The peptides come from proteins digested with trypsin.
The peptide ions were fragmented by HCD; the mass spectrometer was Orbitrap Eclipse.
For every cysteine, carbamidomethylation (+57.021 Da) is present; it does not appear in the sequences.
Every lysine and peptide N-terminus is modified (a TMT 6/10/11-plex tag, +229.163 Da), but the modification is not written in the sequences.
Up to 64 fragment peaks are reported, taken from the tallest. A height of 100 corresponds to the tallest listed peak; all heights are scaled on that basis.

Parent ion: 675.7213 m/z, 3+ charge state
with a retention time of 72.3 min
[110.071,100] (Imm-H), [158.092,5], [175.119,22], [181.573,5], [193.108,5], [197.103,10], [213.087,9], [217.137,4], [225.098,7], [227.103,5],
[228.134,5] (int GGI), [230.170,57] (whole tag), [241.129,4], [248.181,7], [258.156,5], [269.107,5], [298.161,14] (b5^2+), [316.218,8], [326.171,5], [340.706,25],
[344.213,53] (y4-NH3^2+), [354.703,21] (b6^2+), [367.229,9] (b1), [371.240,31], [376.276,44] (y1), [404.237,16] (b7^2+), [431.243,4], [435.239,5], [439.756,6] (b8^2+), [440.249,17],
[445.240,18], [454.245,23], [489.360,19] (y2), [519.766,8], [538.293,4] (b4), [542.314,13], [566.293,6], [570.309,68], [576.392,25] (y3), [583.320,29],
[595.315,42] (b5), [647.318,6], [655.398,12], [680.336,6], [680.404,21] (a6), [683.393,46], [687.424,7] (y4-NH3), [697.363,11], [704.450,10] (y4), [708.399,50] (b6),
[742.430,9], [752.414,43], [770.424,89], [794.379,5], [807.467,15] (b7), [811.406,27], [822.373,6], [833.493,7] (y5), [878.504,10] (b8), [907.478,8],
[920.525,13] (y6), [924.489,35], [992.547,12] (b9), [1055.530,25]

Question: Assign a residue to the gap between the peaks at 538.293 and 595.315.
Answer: The gap comes to 57.022. The residue that fits is glycine (G), residue mass 57.021.

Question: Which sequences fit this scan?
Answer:
#1 HGGGGIVANLSEQSLK (0.99)
Apparently also in the isolation window: NPEISHMLNNPDIM[+15.9949]R/3 at m/z 676.01, with y1 175.119, y3 435.239, b3 570.309, y5 647.318, b4 683.393, b5 770.424, b6 907.478